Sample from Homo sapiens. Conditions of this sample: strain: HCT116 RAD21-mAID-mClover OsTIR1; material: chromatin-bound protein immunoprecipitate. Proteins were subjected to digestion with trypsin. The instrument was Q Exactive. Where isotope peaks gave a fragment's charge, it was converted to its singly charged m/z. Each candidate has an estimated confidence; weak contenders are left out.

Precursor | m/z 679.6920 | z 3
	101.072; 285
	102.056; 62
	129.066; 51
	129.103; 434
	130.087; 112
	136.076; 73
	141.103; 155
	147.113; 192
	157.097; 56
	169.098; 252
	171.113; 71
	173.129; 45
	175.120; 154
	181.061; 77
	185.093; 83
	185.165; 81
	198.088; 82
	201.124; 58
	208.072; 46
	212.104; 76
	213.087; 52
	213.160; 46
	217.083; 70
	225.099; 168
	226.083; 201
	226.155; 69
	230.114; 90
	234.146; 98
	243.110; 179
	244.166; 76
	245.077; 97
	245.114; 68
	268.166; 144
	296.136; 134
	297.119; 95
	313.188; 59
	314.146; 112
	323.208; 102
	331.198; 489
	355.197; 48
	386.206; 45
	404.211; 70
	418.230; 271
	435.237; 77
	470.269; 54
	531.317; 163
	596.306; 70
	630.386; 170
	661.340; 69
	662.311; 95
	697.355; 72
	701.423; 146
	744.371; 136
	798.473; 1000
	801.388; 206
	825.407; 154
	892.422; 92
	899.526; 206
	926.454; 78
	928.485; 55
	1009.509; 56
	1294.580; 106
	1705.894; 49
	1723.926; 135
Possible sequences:
#1 QNAPPKGTDTQTPAVLSPSK (confidence 99%)
Error: +0.2 ppm
Matched intensity: 74%
Protein: 28S rRNA (cytosine(4447)-C(5))-methyltransferase (NOP2, P46087)
Position in protein: 716-735
Precursor neutral mass: 2036.054 Da
Order not fixed by the main ion series: Q1-N2, P4-Q11
Fragment matches: y8 at 798.47, y3 at 331.20, y1-H2O at 129.10, a1 at 101.07, y4 at 418.23, internal AP at 169.10, y9 at 899.53, b2-NH3 at 226.08, y1 at 147.11, b2 at 243.11, y6 at 630.39, b2-H2O at 225.10, y5 at 531.32, internal AP-CO at 141.10, y7 at 701.42, internal PAV at 268.17, y17 at 1723.93, b3-H2O at 296.14, y1-NH3 at 130.09, b3 at 314.15, internal PPK at 323.21, y2 at 234.15, b3-NH3 at 297.12, b9-NH3 at 892.42, internal TQ at 230.11, internal SP at 185.09, internal VL-CO at 185.17, internal TQ-H2O at 212.10, internal AV at 171.11, internal TD at 217.08, internal PPKGTD at 596.31, internal PK at 226.16, y3-H2O at 313.19, internal LS at 201.12, y3-H2O^2 at 157.10, internal VL at 213.16, internal LS-CO at 173.13